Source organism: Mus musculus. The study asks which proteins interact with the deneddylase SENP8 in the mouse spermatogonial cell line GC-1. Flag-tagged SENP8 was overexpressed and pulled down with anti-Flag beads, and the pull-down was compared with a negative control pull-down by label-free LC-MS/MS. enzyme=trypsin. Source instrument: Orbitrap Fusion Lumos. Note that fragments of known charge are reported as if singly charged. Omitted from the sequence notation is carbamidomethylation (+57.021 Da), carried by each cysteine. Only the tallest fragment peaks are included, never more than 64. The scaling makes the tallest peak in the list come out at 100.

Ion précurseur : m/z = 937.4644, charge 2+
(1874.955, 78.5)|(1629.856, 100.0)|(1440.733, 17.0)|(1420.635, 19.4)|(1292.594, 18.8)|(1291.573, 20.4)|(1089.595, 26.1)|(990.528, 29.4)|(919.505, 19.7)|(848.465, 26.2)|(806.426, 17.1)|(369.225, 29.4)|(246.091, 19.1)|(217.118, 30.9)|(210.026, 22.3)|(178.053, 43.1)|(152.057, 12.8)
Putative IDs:
1. DEPDTNLVALMKEDGVK (prob. 90%)
Modified residues: none
Precursor error: +0.2 ppm
Matched intensity: 36%
Backbone bonds with an ion: 4 of 16
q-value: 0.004
Protein: Activator of 90 kDa heat shock protein ATPase homolog 1 (Ahsa1, Q8BK64)
Position in protein: 126-142
Measured neutral mass: 1872.914 Da
Order taken from the database: D1-E2, P3-L7, L10-K17
Peak identities:
y8: 919.505
y9: 990.528
y10: 1089.595
y15: 1629.856
y15-H2O^2: 806.426